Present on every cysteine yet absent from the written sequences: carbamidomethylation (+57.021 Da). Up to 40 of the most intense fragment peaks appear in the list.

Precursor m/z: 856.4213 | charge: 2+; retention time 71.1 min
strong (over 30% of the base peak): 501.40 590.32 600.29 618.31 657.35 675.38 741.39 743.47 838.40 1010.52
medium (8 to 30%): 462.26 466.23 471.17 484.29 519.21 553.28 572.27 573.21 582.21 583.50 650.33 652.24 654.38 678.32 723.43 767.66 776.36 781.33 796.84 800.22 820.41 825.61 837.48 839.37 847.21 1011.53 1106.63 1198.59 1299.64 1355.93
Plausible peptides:
- ILWTGMPHGLDKDQT [99%]
Modified residues: none | Monoisotopic mass: 1710.8399 Da | Precursor error: -6.9 ppm | Protein: Lipoprotein (MXAN_2710, Q1D8U6) | Specificity: one end was not made by the enzyme | Order not fixed by the main ion series: G5-M6, P7-H8, G9-L10, D11-K12, D13-T15
Interpreted peaks: 553.28 (b5-H2O) | 650.33 (y12++) | 675.38 (b12++) | 743.47 (y13++) | 776.36 (y7) | 781.33 (b7-H2O) | 800.22 (y14++) | 1010.52 (y9) | 1011.53 (y9 isotope) | 1106.63 (b10) | 1198.59 (y11) | 1299.64 (y12)

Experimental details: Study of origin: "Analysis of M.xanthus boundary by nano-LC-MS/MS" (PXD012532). The biological material was derived from Myxococcus xanthus DK 1622. Proteomics of Myxococcus xanthus colony boundaries formed between wild-type DK1622 and the incompatible immunity mutant ΔMXAN_0049 on agar plates. Cells from the boundary zone are compared with cells from non-boundary interaction zones (DK1622 against DK1622 and ΔMXAN_0049 against ΔMXAN_0049), with three biological replicates each. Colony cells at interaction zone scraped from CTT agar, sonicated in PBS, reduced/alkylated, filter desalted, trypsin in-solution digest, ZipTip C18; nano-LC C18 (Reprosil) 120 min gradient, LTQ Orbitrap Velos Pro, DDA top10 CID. Recorded for this sample: strain: DK1622; material: colony cells from interaction zone; medium: CTT agar (1.5%); pairing: wild type with wild type (non-boundary); genotype: wild type. Digest: trypsin. Acquired on LTQ Orbitrap Velos with CID. Fragment masses are of low resolution, good to about 0.5 m/z.